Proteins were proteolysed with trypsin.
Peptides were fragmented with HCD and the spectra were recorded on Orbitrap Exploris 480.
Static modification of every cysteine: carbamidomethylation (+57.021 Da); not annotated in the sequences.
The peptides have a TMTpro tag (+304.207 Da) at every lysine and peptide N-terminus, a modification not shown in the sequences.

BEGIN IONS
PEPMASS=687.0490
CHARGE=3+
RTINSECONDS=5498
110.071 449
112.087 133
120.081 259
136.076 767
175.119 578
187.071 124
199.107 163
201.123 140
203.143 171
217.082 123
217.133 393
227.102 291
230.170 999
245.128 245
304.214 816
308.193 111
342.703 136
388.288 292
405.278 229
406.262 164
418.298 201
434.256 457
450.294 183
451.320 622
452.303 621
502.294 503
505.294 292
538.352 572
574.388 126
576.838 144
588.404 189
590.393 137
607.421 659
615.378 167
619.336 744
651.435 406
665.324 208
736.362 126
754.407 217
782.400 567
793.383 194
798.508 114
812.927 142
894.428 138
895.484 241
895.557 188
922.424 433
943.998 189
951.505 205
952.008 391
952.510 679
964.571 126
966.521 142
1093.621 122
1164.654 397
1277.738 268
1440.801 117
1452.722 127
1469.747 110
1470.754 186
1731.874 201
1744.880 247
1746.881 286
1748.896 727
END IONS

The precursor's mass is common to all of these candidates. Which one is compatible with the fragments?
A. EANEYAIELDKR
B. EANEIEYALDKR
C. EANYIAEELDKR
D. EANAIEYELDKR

It is C, EANYIAEELDKR. Totals of matched b and y ions: 9 for A, 8 for B, 15 for C and 9 for D.

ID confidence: 99%
Labelled peaks: 175.12 -> y(1), 607.42 -> y(2), 304.21 -> y(2)++, 964.57 -> y(5), 1093.62 -> y(6), 1164.65 -> y(7), 1277.74 -> y(8), 1440.80 -> y(9), 434.26 -> b(1), 505.29 -> b(2), 619.34 -> b(3), 782.40 -> b(4), 895.48 -> b(5), 966.52 -> b(6), 1452.72 -> b(10), 590.39 -> y(2)-NH3, 406.26 -> a(1), 754.41 -> a(4), 112.09 -> imm. R-NH3, 136.08 -> imm. Y